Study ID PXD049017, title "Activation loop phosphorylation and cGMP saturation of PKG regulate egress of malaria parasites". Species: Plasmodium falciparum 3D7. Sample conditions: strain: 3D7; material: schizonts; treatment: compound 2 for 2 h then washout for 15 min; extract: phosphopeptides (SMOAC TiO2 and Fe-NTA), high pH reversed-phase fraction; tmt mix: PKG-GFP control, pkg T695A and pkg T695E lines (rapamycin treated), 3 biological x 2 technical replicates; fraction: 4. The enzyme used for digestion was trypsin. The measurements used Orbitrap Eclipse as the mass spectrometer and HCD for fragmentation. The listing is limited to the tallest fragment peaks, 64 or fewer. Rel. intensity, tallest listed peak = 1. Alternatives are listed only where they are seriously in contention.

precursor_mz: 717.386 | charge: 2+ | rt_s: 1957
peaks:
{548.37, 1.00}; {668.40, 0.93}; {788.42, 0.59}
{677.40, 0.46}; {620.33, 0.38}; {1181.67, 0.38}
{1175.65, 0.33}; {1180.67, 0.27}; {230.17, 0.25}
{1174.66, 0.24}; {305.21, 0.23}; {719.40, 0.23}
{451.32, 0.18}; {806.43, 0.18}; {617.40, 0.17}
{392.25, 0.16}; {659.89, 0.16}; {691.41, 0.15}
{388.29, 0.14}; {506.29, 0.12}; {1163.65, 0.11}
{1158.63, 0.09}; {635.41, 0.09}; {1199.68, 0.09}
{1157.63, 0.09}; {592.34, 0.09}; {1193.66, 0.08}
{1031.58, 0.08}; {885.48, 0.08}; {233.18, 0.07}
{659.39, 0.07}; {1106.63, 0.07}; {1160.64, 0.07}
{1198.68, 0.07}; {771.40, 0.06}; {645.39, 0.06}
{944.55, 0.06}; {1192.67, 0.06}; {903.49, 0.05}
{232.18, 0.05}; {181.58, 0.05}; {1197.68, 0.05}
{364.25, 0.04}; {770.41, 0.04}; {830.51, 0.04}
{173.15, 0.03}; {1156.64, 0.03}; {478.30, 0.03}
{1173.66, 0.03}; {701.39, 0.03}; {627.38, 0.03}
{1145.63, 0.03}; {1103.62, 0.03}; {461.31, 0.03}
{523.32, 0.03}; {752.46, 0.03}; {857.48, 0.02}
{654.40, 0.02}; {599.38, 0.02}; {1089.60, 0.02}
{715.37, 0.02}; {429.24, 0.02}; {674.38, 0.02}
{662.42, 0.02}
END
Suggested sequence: [+304.2071]-SNNVS[+79.9663]PK[+304.2071] (secure, 99%)
Monoisotopic mass: 1432.7572 Da | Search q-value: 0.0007 | Source protein: Replication factor C subunit 1 (PF3D7_0219600, O96271) | Residues: 149-155 | Organism: Plasmodium falciparum | Residues whose order the peaks leave open: none
Peak assignments:
ion	m/z
y2+	548.37
parent-H3PO4++	668.40
b5-H3PO4+	788.42
b3+	620.33
intact tag	305.21
b4+	719.40
y1+	451.32
y3-H3PO4+	617.40
b1+	392.25
a4+	691.41
b2+	506.29
a3+	592.34
b6-H3PO4+	885.48
y6-H3PO4+	944.55
a1+	364.25
y5-H3PO4+	830.51
a2+	478.30
b4-H2O+	701.39
y3+	715.37